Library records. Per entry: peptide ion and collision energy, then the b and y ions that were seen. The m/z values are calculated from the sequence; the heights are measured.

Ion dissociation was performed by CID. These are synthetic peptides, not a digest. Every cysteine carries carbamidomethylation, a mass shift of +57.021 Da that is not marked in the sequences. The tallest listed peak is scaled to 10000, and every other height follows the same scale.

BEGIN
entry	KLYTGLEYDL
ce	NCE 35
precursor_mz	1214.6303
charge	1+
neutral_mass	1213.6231
#m/z	相対強度	帰属
405.250	216	b(3)
410.192	79	y(3)
506.297	438	b(4)
539.235	122	y(4)
563.319	428	b(5)
652.319	80	y(5)
676.403	2188	b(6)
709.340	469	y(6)
805.445	4268	b(7)
810.388	740	y(7)
968.509	5278	b(8)
973.451	1241	y(8)
1083.536	10000	b(9)
1086.535	396	y(9)
END

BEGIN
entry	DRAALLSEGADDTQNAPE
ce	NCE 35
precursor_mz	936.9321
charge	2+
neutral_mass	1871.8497
#m/z	相対強度	帰属
272.135	81	b(2)
316.150	489	y(3)
343.172	63	b(3)
414.210	268	b(4)
430.193	275	y(4)
457.241	297	b(9)^2+
527.294	869	b(5)
550.273	22	b(11)^2+
558.252	693	y(5)
607.786	133	b(12)^2+
640.378	3638	b(6)
658.310	969	b(13)^2+
659.299	564	y(6)
722.339	267	b(14)^2+
727.410	1765	b(7)
774.326	179	y(7)
779.361	3877	b(15)^2+
814.879	10000	b(16)^2+
856.452	2126	b(8)
863.406	6909	b(17)^2+
879.419	9316	y(17)^2+
889.353	795	y(8)
913.474	1087	b(9)
960.391	220	y(9)
984.511	1295	b(10)
1017.412	1528	y(10)
1099.538	956	b(11)
1146.455	1057	y(11)
1214.565	1075	b(12)
1233.487	2837	y(12)
1315.612	790	b(13)
1346.571	1254	y(13)
1443.671	1055	b(14)
1459.655	396	y(14)
1530.692	105	y(15)
1557.714	2739	b(15)
1601.729	170	y(16)
1628.751	9419	b(16)
END

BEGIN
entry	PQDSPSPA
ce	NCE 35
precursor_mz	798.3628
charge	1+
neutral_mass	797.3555
#m/z	相対強度	帰属
226.119	330	b(2)
274.140	506	y(3)
341.146	1539	b(3)
371.193	4568	y(4)
428.178	9131	b(4)
458.225	1412	y(5)
525.230	2864	b(5)
573.251	1144	y(6)
612.262	10000	b(6)
701.310	930	y(7)
709.315	1234	b(7)
END

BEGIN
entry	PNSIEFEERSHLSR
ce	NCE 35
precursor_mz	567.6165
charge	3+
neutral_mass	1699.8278
#m/z	相対強度	帰属
175.119	232	y(1)
212.103	801	b(2)
262.151	89	y(2)
299.135	430	b(3)
300.167	137	y(5)^2+
375.235	316	y(3)
378.217	468	y(6)^2+
412.219	216	b(4)
442.738	2537	y(7)^2+
507.260	684	y(8)^2+
512.294	390	y(4)
541.262	1470	b(5)
580.794	1805	y(9)^2+
595.278	44	b(10)^2+
599.326	195	y(5)
645.315	4946	y(10)^2+
663.807	250	b(11)^2+
688.330	174	b(6)
701.857	2476	y(11)^2+
720.349	480	b(12)^2+
745.373	10000	y(12)^2+
755.427	226	y(6)
763.865	472	b(13)^2+
802.395	5898	y(13)^2+
817.373	278	b(7)
884.470	114	y(7)
946.415	60	b(8)
1013.512	35	y(8)
1289.623	6	y(10)
END